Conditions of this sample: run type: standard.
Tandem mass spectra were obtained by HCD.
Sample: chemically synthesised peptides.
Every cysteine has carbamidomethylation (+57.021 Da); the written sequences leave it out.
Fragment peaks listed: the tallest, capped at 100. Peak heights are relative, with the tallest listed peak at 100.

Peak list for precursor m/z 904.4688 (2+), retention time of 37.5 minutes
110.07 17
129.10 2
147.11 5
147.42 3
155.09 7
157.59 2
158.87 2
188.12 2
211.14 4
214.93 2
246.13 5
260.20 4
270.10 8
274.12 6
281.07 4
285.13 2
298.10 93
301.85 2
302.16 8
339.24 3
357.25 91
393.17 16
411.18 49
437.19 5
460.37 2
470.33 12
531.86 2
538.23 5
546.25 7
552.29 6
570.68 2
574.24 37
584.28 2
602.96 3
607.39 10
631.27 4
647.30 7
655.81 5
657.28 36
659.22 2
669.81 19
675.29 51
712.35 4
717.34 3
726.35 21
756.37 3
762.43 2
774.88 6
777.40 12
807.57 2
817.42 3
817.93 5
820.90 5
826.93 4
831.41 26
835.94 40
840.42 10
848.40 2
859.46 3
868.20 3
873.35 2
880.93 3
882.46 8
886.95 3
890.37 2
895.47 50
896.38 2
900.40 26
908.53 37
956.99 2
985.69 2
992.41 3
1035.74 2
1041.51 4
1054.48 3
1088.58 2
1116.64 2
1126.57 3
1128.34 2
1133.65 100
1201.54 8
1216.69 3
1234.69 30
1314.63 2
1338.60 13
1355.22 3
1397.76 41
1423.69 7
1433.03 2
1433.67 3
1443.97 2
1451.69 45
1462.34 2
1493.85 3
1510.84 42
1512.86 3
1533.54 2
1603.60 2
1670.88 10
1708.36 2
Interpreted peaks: [(147.11, "y1 +K"), (260.20, "y2 +L"), (357.25, "y3 +P"), (470.33, "y4 +L"), (607.39, "y5 +H"), (908.53, "y8 +PGF"), (1133.65, "y10 +PQ"), (1234.69, "y11 +T"), (1397.76, "y12 +Y"), (1510.84, "y13 +I"), (1670.88, "y14 +C"), (835.94, "y14++"), (298.10, "b2 +HC"), (411.18, "b3 +I"), (574.24, "b4 +Y"), (675.29, "b5 +T"), (900.40, "b7 +PQ"), (1054.48, "b9 +PG"), (1201.54, "b10 +F"), (1338.60, "b11 +H"), (669.81, "b11++"), (1451.69, "b12 +L"), (726.35, "b12++"), (774.88, "b13++ +P"), (831.41, "b14++ +L"), (129.10, "y1-H2O"), (339.24, "y3-H2O"), (1216.69, "y11-H2O"), (826.93, "y14-H2O++"), (393.17, "b3-H2O"), (657.28, "b5-H2O"), (1433.67, "b12-H2O"), (717.34, "b12-H2O++"), (270.10, "a2"), (546.25, "a4"), (647.30, "a5"), (1423.69, "a12"), (895.47, "parent-H2O++"), (211.14, "int LP"), (246.13, "int CI-CO"), (274.12, "int CI"), (437.19, "int CIY"), (538.23, "int CIYT"), (552.29, "int PGFHL"), (110.07, "imm. H")]
Proposed sequence: HCIYTPQPGFHLPLK, 99%
PTMs: only the fixed ones
Mass error: -0.5 ppm
Intensity explained: 85%
Residues the ladder does not order: P6-Q7, P8-G9